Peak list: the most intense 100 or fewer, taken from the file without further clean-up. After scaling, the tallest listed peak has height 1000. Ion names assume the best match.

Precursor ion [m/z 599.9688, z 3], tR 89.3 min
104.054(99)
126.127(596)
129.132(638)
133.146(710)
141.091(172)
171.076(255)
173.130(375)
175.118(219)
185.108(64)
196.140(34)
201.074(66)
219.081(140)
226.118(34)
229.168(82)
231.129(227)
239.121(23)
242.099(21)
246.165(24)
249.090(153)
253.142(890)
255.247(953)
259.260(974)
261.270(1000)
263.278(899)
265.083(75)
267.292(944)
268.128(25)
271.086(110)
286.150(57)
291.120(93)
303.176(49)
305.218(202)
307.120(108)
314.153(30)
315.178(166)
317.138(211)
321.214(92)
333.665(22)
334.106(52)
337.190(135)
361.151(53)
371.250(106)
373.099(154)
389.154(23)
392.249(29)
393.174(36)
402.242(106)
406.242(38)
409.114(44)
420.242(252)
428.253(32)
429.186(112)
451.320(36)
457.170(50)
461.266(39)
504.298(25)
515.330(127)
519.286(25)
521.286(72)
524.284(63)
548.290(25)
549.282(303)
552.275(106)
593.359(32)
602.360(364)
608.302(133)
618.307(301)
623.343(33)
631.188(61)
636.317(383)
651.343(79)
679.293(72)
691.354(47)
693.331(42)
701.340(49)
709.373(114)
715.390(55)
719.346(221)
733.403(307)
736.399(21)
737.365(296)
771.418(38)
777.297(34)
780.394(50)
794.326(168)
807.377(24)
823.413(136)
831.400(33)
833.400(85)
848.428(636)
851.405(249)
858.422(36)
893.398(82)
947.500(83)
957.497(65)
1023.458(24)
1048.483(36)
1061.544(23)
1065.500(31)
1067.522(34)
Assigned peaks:
175.12 → y1
303.18 → y2
402.24 → y3
515.33 → y4
602.36 → y5
733.40 → y6
848.43 → y7
947.50 → y8
1061.54 → y9
420.24 → b1
549.28 → b2
636.32 → b3
737.37 → b4
851.41 → b5
1065.50 → b7
286.15 → y2-NH3
715.39 → y6-H2O
831.40 → y7-NH3
618.31 → b3-H2O
719.35 → b4-H2O
833.40 → b5-H2O
1048.48 → b7-NH3
392.25 → a1
521.29 → a2
823.41 → a5
334.11 → int. DMS
428.25 → int. SLVQ
104.05 → imm(M)
126.13 → tag reporter
129.13 → tag reporter
133.15 → tag reporter
Candidate peptides: {"[+304.2071]-DESTNVDMSLVQR": 0.99}
Monoisotopic mass: 1796.8899 Da
Precursor error: -3.0 ppm
Protein's organism: Cricetulus griseus
Measured neutral mass: 1796.885 Da

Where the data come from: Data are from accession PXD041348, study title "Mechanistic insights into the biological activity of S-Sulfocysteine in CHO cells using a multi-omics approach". Organism of origin: Cricetulus griseus. Experimental condition: run type: fraction series; strain: CHO-K1 GS; material: cells; extract: tryptic peptides, high pH reversed-phase fraction; fraction: fraction 1. Enzyme used for proteolysis: trypsin. Data acquired on timsTOF Pro.